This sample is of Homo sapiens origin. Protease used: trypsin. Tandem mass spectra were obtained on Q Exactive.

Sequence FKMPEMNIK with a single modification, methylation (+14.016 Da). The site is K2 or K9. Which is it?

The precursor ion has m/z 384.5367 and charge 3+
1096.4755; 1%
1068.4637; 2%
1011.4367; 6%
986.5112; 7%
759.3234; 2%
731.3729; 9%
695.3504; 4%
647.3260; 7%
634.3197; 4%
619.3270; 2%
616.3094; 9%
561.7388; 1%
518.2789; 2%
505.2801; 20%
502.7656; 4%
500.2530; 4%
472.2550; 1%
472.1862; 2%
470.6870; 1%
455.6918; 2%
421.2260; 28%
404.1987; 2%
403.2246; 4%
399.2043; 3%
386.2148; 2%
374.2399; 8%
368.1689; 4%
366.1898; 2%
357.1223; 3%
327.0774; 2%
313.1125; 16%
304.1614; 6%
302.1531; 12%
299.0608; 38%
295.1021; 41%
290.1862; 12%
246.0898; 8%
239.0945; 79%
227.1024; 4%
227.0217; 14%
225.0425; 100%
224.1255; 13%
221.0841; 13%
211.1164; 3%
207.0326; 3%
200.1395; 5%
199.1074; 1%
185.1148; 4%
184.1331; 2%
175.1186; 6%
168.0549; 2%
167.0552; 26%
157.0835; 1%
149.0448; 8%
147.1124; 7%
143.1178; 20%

The site turns out to be K2: FK(+14.02)MPEMNIK. A fit to b2 at 290.1862, b3 at 421.2260 and y4 at 505.2801 is obtained with K2 and not with K9.

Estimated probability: 90%
Fragment ions:
421.2260,b3
505.2801,y4
290.1862,b2
731.3729,y6
616.3094,y5-H2O
374.2399,y3
147.1124,y1
647.3260,b5
986.5112,y8-H2O
500.2530,internal K(+14.02)MPE
634.3197,y5
502.7656,y8²⁺
211.1164,b3²⁺
366.1898,y6²⁺
404.1987,b3-NH3
619.3270,a5
472.1862,internal PEMN
518.2789,b4